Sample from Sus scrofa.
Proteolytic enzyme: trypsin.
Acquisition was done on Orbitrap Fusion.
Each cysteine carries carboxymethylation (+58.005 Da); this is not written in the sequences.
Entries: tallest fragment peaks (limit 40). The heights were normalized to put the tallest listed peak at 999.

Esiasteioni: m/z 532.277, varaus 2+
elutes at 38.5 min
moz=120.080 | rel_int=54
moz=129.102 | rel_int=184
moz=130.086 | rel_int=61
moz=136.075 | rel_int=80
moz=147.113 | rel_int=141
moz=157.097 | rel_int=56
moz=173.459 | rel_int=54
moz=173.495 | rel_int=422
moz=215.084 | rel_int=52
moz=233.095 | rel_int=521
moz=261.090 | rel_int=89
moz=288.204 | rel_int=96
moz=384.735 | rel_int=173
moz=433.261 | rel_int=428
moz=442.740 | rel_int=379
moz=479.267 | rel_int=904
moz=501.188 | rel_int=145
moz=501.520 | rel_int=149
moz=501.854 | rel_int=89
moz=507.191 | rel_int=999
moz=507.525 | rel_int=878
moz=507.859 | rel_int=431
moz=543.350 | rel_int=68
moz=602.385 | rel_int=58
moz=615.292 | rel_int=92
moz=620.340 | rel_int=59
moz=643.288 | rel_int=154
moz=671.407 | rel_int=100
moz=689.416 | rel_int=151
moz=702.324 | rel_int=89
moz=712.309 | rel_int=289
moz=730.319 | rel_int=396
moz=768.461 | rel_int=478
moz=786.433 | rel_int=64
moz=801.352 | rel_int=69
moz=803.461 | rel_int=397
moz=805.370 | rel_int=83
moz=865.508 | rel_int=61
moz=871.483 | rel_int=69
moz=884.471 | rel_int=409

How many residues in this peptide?
The peptide is 9 residues long.

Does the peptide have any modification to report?
No modification to report.

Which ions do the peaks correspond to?
y1 +K at 147.113 | y5 at 602.385 | y6 +S at 689.416 | y7 +N at 803.461 | b2 +CV at 261.090 | y1-H2O at 129.102 | y1-NH3 at 130.086 | y6-H2O at 671.407 | y7-NH3 at 786.433 | a2 at 233.095

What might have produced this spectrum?
CVNSTLQIK
Estimated probability: 0.99

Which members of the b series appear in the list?
b2.

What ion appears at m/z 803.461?
The peak at m/z 803.461 is assigned to y7, which represents the last 7 residues (NSTLQIK), charge 1+.